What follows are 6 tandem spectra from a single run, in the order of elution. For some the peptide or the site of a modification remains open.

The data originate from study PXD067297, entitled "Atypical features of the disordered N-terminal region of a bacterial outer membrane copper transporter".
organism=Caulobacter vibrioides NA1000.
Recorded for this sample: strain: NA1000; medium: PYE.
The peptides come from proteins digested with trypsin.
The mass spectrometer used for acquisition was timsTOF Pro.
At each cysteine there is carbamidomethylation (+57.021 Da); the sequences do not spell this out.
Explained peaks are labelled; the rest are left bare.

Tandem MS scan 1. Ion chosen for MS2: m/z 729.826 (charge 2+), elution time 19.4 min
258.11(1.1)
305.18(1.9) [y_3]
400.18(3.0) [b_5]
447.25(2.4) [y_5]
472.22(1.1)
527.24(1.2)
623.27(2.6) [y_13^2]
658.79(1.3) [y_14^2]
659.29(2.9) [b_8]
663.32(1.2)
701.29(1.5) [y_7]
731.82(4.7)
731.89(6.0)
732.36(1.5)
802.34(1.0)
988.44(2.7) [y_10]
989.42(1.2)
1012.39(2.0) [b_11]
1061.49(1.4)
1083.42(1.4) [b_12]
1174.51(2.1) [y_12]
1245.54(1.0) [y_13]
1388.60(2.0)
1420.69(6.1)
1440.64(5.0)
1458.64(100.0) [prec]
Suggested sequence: AAAADASTVTDAASAK, carrying a potassium ion in place of a proton (+37.956 Da) at an undetermined site
Posterior probability: 90%
Taxon: Caulobacter vibrioides

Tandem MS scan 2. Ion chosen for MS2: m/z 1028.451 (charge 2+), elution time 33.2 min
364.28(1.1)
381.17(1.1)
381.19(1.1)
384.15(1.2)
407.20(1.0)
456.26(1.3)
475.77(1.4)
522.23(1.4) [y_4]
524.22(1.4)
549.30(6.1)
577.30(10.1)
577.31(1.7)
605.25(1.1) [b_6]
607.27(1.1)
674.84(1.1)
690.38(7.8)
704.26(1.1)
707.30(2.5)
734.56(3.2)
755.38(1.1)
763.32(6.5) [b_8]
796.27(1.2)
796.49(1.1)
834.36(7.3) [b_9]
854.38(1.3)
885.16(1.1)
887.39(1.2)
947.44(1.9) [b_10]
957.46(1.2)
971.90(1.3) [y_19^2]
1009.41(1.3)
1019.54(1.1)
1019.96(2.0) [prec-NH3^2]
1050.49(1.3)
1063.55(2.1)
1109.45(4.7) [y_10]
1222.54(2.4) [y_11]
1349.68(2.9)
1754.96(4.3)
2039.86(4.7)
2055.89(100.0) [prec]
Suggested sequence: IGDGFDSAALTGEDNADTMR
Posterior probability: 90%
Modifications: none; Explained intensity: 65%; Taxon: Caulobacter vibrioides

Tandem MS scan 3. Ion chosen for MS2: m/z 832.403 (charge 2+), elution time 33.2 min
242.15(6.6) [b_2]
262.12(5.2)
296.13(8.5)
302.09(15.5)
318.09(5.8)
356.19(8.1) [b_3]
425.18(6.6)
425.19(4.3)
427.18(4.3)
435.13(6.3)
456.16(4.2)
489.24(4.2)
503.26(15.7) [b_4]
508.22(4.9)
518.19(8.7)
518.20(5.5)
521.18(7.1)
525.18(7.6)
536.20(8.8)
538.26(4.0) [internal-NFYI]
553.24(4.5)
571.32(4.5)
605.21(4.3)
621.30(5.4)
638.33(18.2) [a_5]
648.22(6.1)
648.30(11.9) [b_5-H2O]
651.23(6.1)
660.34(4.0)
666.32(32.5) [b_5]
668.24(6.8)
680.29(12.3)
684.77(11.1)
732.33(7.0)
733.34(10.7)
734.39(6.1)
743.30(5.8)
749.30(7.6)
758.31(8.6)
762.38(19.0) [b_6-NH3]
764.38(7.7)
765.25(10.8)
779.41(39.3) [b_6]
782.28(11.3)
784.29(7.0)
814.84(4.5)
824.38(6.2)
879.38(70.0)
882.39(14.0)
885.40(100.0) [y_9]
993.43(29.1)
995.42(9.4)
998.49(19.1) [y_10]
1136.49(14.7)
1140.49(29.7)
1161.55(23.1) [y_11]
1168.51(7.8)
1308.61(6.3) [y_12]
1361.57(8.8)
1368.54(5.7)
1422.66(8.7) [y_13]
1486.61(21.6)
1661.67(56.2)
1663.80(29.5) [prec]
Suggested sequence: IQNFYIPAGGDTPDR
Posterior probability: 90%
Modifications: none; Explained intensity: 39%; Taxon: Caulobacter vibrioides

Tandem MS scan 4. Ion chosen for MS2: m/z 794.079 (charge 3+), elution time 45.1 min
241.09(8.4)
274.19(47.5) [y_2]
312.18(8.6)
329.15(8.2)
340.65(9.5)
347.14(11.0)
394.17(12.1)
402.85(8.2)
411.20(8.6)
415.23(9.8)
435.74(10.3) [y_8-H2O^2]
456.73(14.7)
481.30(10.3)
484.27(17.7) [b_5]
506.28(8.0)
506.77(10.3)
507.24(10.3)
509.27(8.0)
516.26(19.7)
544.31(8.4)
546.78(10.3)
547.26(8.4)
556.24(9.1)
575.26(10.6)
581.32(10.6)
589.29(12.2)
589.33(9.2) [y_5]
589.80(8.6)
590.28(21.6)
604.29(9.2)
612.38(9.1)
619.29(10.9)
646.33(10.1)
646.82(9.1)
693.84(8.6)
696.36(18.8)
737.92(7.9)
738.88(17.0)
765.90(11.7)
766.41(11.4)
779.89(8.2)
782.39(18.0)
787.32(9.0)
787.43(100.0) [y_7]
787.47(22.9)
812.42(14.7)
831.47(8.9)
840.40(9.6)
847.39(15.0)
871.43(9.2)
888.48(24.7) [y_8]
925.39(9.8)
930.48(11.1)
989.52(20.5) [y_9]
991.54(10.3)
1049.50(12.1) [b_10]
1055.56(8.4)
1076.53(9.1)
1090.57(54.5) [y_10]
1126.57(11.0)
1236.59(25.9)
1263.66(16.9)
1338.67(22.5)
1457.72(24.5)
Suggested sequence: TPITAFN(+0.98)TTTGAITTTPTISDVR
Posterior probability: 80%

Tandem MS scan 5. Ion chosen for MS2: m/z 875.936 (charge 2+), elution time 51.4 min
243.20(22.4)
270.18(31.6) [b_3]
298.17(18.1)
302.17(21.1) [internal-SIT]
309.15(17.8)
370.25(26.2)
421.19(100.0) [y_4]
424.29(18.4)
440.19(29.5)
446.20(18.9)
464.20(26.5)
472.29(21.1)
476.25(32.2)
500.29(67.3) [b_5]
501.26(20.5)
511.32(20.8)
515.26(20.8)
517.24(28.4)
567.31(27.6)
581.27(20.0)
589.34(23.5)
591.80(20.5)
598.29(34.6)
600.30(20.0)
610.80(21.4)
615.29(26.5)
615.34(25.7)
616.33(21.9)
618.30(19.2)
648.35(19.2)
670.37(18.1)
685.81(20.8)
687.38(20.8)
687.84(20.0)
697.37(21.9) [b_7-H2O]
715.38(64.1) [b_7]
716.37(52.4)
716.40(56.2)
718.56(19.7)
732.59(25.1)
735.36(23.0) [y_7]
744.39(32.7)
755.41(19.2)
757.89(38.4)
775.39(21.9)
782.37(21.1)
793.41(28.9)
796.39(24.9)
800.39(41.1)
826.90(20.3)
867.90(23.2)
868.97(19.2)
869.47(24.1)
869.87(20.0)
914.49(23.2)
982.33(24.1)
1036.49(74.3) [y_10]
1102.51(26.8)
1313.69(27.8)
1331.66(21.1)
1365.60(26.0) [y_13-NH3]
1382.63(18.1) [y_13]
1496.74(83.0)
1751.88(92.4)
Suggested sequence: GIVVMNTPFGNSITTAE
Posterior probability: 90%
Modifications: none; Explained intensity: 23%; Taxon: Caulobacter vibrioides

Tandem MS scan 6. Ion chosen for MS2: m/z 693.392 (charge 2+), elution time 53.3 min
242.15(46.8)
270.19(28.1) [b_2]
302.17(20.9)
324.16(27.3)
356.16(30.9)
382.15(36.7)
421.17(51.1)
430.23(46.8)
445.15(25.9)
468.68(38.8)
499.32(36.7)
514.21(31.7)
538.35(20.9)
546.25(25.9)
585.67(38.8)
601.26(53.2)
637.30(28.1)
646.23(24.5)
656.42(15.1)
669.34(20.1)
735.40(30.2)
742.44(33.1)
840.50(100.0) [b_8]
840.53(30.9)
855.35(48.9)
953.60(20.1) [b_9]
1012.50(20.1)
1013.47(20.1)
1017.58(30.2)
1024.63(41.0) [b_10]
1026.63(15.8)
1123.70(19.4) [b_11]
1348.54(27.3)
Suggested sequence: RLPIGFGVLAVDE
Posterior probability: 80%